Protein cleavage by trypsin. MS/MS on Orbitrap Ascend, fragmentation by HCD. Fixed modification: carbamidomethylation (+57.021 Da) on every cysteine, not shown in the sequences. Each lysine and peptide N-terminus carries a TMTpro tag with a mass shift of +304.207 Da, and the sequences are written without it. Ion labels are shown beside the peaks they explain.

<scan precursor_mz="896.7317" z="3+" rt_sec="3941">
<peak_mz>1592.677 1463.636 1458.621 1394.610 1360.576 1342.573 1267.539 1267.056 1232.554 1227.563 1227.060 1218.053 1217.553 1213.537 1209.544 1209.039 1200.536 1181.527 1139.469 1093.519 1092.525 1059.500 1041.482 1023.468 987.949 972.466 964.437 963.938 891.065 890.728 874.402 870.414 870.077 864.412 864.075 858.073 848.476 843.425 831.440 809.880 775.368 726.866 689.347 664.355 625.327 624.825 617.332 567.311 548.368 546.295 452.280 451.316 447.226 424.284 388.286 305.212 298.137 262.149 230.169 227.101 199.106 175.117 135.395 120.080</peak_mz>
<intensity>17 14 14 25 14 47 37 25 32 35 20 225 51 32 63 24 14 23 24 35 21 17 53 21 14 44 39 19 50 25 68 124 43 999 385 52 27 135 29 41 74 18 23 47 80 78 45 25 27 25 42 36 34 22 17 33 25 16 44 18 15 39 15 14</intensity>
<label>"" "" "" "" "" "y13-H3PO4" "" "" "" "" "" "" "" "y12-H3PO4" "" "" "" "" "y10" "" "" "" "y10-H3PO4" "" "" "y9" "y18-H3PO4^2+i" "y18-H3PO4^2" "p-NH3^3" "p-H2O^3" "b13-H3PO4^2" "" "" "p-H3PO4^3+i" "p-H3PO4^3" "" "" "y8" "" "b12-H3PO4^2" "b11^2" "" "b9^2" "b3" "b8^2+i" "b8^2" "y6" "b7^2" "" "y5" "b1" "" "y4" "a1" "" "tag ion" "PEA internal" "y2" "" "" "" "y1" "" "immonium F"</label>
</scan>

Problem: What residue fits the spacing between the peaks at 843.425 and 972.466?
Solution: The match is glutamate (E): gap 129.041, residue mass 129.043.

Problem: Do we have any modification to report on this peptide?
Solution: Reportable modification: yes; phosphorylation on S12.

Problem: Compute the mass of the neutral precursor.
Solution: 2687.173 Da = 3 × (m/z − 1.00728).

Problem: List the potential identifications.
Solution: FPDRLAEDEGDS[Phospho]EPEAVGQSR
Estimated confidence: 0.99
Alternative assignments: n/a